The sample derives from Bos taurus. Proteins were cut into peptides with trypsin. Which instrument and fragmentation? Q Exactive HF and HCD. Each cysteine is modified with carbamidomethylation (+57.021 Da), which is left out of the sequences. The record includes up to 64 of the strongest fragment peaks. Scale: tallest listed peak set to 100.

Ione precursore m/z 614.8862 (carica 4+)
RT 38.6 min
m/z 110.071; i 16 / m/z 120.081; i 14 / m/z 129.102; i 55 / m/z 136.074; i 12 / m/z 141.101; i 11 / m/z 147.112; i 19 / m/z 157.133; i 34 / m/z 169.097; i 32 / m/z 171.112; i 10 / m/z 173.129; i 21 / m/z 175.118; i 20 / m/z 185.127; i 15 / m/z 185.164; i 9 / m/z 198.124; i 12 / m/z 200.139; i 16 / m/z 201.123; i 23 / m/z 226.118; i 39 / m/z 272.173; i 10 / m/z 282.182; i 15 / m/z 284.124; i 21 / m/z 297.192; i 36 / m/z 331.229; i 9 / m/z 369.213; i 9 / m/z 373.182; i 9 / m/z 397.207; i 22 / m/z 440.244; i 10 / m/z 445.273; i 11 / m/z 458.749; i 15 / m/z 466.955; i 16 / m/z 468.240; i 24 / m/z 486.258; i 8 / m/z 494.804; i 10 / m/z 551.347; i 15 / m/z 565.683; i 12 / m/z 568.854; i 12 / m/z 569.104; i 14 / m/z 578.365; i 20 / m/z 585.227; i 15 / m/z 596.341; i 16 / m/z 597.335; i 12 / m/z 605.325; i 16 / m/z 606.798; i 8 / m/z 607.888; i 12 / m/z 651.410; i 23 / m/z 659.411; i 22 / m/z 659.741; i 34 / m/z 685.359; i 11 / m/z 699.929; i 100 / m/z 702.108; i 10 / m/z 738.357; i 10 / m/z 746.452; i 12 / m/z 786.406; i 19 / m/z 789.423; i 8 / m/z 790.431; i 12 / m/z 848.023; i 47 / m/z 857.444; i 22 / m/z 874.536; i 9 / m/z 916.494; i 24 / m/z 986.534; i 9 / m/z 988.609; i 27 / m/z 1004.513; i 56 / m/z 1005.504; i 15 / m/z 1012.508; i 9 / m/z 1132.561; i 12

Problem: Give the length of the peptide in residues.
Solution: It contains 24 residues.

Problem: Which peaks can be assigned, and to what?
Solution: 175.118 y1 | 272.173 y2 | 445.273 y8++ | 988.609 y9 | 494.804 y9++ | 551.347 y10++ | 607.888 y11++ | 651.410 y12++ | 699.929 y13++ | 466.955 y13+++ | 848.023 y16++ | 565.683 y16+++ | 659.411 y19+++ | 702.108 y20+++ | 568.854 y22++++ | 185.127 b2 | 282.182 b3 | 578.365 b6 | 157.133 a2 | 297.192 internal PAK | 569.104 y22++++ 13C | 659.741 y19+++ 13C

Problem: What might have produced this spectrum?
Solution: ALPAKPALPAKPSLLVPIGPRPPR 99%